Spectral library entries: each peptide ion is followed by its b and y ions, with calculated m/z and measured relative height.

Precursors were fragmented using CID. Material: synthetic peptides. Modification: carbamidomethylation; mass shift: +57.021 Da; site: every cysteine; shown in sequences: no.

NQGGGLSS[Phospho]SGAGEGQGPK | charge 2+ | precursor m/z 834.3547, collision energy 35
> {243.11, 9} "b2"
> {244.17, 3} "y2"
> {300.13, 6} "b3"
> {301.19, 33} "y3"
> {357.15, 11} "b4"
> {414.17, 6} "b5"
> {429.25, 6} "y4"
> {486.27, 82} "y5"
> {527.26, 49} "b6"
> {527.71, 10} "y11^2"
> {571.23, 2} "y12^2"
> {614.29, 11} "b7"
> {615.31, 19} "y6"
> {627.77, 4} "y13^2"
> {656.28, 8} "y14^2"
> {672.33, 100} "y7"
> {684.79, 8} "y15^2"
> {713.30, 54} "y16^2"
> {743.37, 32} "y8"
> {781.29, 4} "b8"
> {800.39, 65} "y9"
> {868.32, 1} "b9"
> {887.42, 56} "y10"
> {925.34, 3} "b10"
> {996.38, 7} "b11"
> {1053.40, 3} "b12"
> {1054.42, 56} "y11"
> {1141.45, 81} "y12"
> {1182.44, 14} "b13"
> {1239.46, 3} "b14"
> {1254.54, 12} "y13"
> {1311.56, 19} "y14"
> {1367.52, 15} "b15"
> {1368.58, 28} "y15"
> {1424.54, 5} "b16"
> {1425.60, 64} "y16"

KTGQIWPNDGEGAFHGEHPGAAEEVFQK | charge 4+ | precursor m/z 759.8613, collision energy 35
> {275.17, 2} "y2"
> {287.17, 1} "b3"
> {415.23, 2} "b4"
> {422.24, 5} "y3"
> {461.24, 1} "y8^2"
> {463.25, 2} "b8^2"
> {512.58, 3} "y14^3"
> {521.31, 7} "y4"
> {528.31, 8} "b5"
> {538.27, 80} "y10^2"
> {546.93, 2} "b15^3"
> {549.27, 2} "b10^2"
> {561.60, 7} "y15^3"
> {585.28, 4} "y16^3"
> {604.29, 30} "y17^3"
> {606.80, 4} "y11^2"
> {608.95, 2} "b17^3"
> {613.79, 2} "b11^2"
> {642.30, 5} "b12^2"
> {647.30, 5} "y18^3"
> {650.35, 8} "y5"
> {654.63, 7} "b18^3"
> {666.31, 22} "y19^3"
> {671.33, 6} "y12^2"
> {677.82, 4} "b13^2"
> {686.99, 5} "b19^3"
> {699.84, 17} "y13^2"
> {704.65, 11} "y20^3"
> {705.99, 12} "b20^3"
> {714.39, 29} "b6"
> {729.67, 19} "b21^3"
> {742.67, 19} "y21^3"
> {751.36, 16} "b14^2"
> {768.37, 8} "y14^2"
> {775.02, 36} "y22^3"
> {779.39, 7} "y6"
> {796.36, 9} "b23^3"
> {811.45, 4} "b7"
> {819.89, 16} "b15^2"
> {837.04, 39} "y23^3"
> {839.38, 27} "b24^3"
> {841.90, 35} "y15^2"
> {848.40, 5} "b16^2"
> {850.43, 10} "y7"
> {872.40, 20} "b25^3"
> {874.74, 5} "y24^3"
> {877.42, 16} "y16^2"
> {905.93, 45} "y17^2"
> {912.92, 7} "b17^2"
> {917.42, 4} "y25^3"
> {921.47, 19} "y8"
> {925.49, 5} "b8"
> {936.43, 3} "y26^3"
> {964.11, 14} "b27^3"
> {970.45, 20} "y18^2"
> {978.49, 11} "y9"
> {981.45, 100} "b18^2"
> {998.96, 19} "y19^2"
> {1029.97, 1} "b19^2"
> {1040.52, 15} "b9"
> {1056.47, 11} "y20^2"
> {1058.49, 1} "b20^2"
> {1075.54, 12} "y10"
> {1094.00, 1} "b21^2"
> {1097.54, 3} "b10"
> {1113.50, 5} "y21^2"
> {1129.52, 1} "b22^2"
> {1162.02, 20} "y22^2"
> {1212.60, 3} "y11"
> {1226.58, 6} "b11"
> {1283.60, 1} "b12"
> {1354.64, 2} "b13"

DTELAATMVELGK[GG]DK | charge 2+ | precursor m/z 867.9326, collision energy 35
> {262.14, 4} "y2"
> {346.12, 10} "b3"
> {459.21, 12} "b4"
> {504.28, 21} "y3"
> {530.25, 21} "b5"
> {561.30, 70} "y4"
> {567.79, 2} "y9^2"
> {601.28, 20} "b6"
> {603.31, 2} "y10^2"
> {638.83, 5} "y11^2"
> {674.38, 52} "y5"
> {695.37, 16} "y12^2"
> {702.33, 21} "b7"
> {737.37, 1} "b13^2"
> {759.90, 11} "y13^2"
> {794.88, 2} "b14^2"
> {803.43, 79} "y6"
> {810.42, 24} "y14^2"
> {833.37, 15} "b8"
> {902.49, 95} "y7"
> {932.44, 20} "b9"
> {1033.53, 77} "y8"
> {1061.48, 17} "b10"
> {1134.58, 100} "y9"
> {1174.57, 13} "b11"
> {1205.62, 77} "y10"
> {1231.59, 7} "b12"
> {1276.66, 51} "y11"
> {1389.74, 5} "y12"
> {1473.73, 5} "b13"
> {1588.75, 6} "b14"

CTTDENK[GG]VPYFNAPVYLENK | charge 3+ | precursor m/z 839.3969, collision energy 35
> {261.16, 2} "y2"
> {262.09, 1} "b2"
> {390.20, 1} "y3"
> {431.74, 2} "y7^2"
> {478.16, 1} "b4"
> {503.28, 2} "y4"
> {524.28, 1} "y9^2"
> {531.73, 3} "b8^2"
> {580.26, 1} "b9^2"
> {607.20, 2} "b5"
> {661.79, 1} "b10^2"
> {666.35, 4} "y5"
> {679.34, 1} "y11^2"
> {721.25, 4} "b6"
> {727.87, 100} "y12^2"
> {735.32, 4} "b11^2"
> {765.41, 1} "y6"
> {777.40, 10} "y13^2"
> {792.34, 2} "b12^2"
> {827.86, 4} "b13^2"
> {862.47, 28} "y7"
> {898.47, 1} "y14^2"
> {933.50, 8} "y8"
> {955.49, 3} "y15^2"
> {963.38, 4} "b7"
> {1020.02, 1} "y16^2"
> {1047.55, 10} "y9"
> {1062.45, 36} "b8"
> {1064.00, 16} "b17^2"
> {1077.53, 2} "y17^2"
> {1128.05, 2} "y18^2"
> {1128.52, 7} "b18^2"
> {1194.62, 6} "y10"
> {1322.57, 1} "b10"
> {1357.68, 1} "y11"
> {1454.73, 10} "y12"

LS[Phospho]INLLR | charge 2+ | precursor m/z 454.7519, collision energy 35
> {175.12, 38} "y1"
> {281.09, 34} "b2"
> {288.20, 65} "y2"
> {314.71, 17} "y5^2"
> {394.17, 9} "b3"
> {398.21, 5} "y6^2"
> {401.29, 27} "y3"
> {508.22, 13} "b4"
> {515.33, 100} "y4"
> {621.30, 15} "b5"
> {628.41, 82} "y5"
> {734.38, 9} "b6"
> {795.41, 32} "y6"

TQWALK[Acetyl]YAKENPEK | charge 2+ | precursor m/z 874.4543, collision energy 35
> {373.21, 31} "y3"
> {416.19, 11} "b3"
> {467.25, 1} "b7^2"
> {487.25, 36} "y4"
> {566.81, 2} "b9^2"
> {574.80, 3} "y9^2"
> {600.31, 11} "b5"
> {616.29, 24} "y5"
> {631.33, 9} "b10^2"
> {666.86, 11} "y11^2"
> {688.35, 4} "b11^2"
> {736.88, 5} "b12^2"
> {744.39, 38} "y6"
> {759.90, 94} "y12^2"
> {770.42, 18} "b6"
> {801.40, 6} "b13^2"
> {815.43, 50} "y7"
> {823.93, 8} "y13^2"
> {933.48, 12} "b7"
> {978.49, 100} "y8"
> {1004.52, 22} "b8"
> {1132.61, 7} "b9"
> {1148.59, 74} "y9"
> {1261.66, 78} "b10"
> {1332.72, 40} "y11"
> {1375.70, 62} "b11"
> {1518.80, 23} "y12"
> {1601.80, 8} "b13"

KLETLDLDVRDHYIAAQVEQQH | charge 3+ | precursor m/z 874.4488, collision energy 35
> {350.70, 1} "b6^2"
> {371.23, 3} "b3"
> {384.69, 2} "y6^2"
> {407.24, 1} "b7^2"
> {412.19, 2} "y3"
> {455.72, 2} "y8^2"
> {464.75, 2} "b8^2"
> {472.28, 2} "b4"
> {541.24, 4} "y4"
> {585.36, 3} "b5"
> {592.34, 2} "b10^2"
> {593.80, 2} "y10^2"
> {640.30, 8} "y5"
> {649.85, 7} "b11^2"
> {662.33, 5} "y11^2"
> {700.39, 10} "b6"
> {718.38, 7} "b12^2"
> {719.84, 4} "y12^2"
> {768.36, 14} "y6"
> {797.89, 9} "y13^2"
> {799.91, 13} "b13^2"
> {813.47, 8} "b7"
> {839.40, 16} "y7"
> {847.42, 100} "y14^2"
> {856.45, 63} "b14^2"
> {891.97, 5} "b15^2"
> {904.94, 5} "y15^2"
> {910.44, 17} "y8"
> {927.49, 13} "b16^2"
> {928.50, 45} "b8"
> {961.48, 17} "y16^2"
> {991.52, 19} "b17^2"
> {1018.99, 16} "y17^2"
> {1023.52, 14} "y9"
> {1027.57, 4} "b9"
> {1041.05, 13} "b18^2"
> {1075.53, 12} "y18^2"
> {1105.58, 13} "b19^2"
> {1126.06, 12} "y19^2"
> {1169.61, 15} "b20^2"
> {1183.67, 2} "b10"
> {1186.59, 4} "y10"
> {1190.58, 24} "y20^2"
> {1233.63, 51} "b21^2"
> {1247.12, 18} "y21^2"
> {1298.70, 3} "b11"
> {1323.64, 6} "y11"
> {1435.75, 2} "b12"

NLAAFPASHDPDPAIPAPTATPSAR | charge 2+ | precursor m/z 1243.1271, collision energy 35
> {430.24, 5} "y4"
> {517.28, 2} "b5"
> {531.29, 2} "y5"
> {602.33, 1} "y6"
> {685.37, 2} "b7"
> {702.83, 1} "b14^2"
> {772.40, 2} "b8"
> {800.43, 12} "y8"
> {857.43, 1} "y17^2"
> {871.46, 2} "y9"
> {891.94, 4} "b18^2"
> {900.95, 2} "y18^2"
> {909.46, 11} "b9"
> {968.52, 100} "y10"
> {984.99, 31} "y20^2"
> {1024.48, 47} "b10"
> {1058.53, 10} "y21^2"
> {1081.60, 9} "y11"
> {1094.05, 8} "y22^2"
> {1120.55, 1} "b23^2"
> {1121.54, 1} "b11"
> {1129.56, 6} "y23^2"
> {1152.64, 1} "y12"
> {1186.11, 2} "y24^2"
> {1249.69, 73} "y13"
> {1364.72, 2} "y14"
> {1404.65, 5} "b14"
> {1461.77, 57} "y15"
> {1517.74, 40} "b15"
> {1576.80, 10} "y16"
> {1685.83, 6} "b17"
> {1713.86, 5} "y17"
> {1800.89, 4} "y18"
> {1871.92, 1} "y19"
> {1968.98, 11} "y20"

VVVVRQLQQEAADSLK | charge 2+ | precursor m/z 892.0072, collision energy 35
> {260.20, 2} "y2"
> {298.21, 5} "b3"
> {347.23, 35} "y3"
> {397.28, 2} "b4"
> {462.26, 16} "y4"
> {495.25, 1} "y9^2"
> {525.82, 10} "b9^2"
> {533.29, 16} "y5"
> {551.79, 2} "y10^2"
> {553.38, 13} "b5"
> {590.35, 33} "b10^2"
> {604.33, 31} "y6"
> {625.86, 28} "b11^2"
> {661.38, 8} "b12^2"
> {681.44, 10} "b6"
> {693.87, 4} "y12^2"
> {718.90, 5} "b13^2"
> {733.37, 18} "y7"
> {743.40, 9} "y13^2"
> {762.41, 16} "b14^2"
> {792.94, 23} "y14^2"
> {794.52, 40} "b7"
> {818.95, 7} "b15^2"
> {842.47, 8} "y15^2"
> {861.43, 25} "y8"
> {922.58, 55} "b8"
> {989.49, 10} "y9"
> {1050.64, 34} "b9"
> {1102.57, 8} "y10"
> {1179.68, 60} "b10"
> {1230.63, 13} "y11"
> {1250.72, 39} "b11"
> {1321.76, 39} "b12"
> {1386.73, 4} "y12"
> {1436.79, 100} "b13"
> {1485.80, 3} "y13"
> {1523.82, 19} "b14"
> {1584.87, 2} "y14"
> {1636.90, 27} "b15"

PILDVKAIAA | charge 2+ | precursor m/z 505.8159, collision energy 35
> {161.09, 4} "y2"
> {211.14, 30} "b2"
> {274.18, 1} "y3"
> {324.23, 10} "b3"
> {369.23, 4} "b7^2"
> {425.77, 13} "b8^2"
> {439.26, 19} "b4"
> {457.29, 1} "y9^2"
> {461.29, 14} "b9^2"
> {473.31, 9} "y5"
> {538.32, 17} "b5"
> {572.38, 17} "y6"
> {666.42, 7} "b6"
> {687.40, 26} "y7"
> {737.46, 12} "b7"
> {800.49, 100} "y8"
> {850.54, 23} "b8"
> {913.57, 6} "y9"
> {921.58, 5} "b9"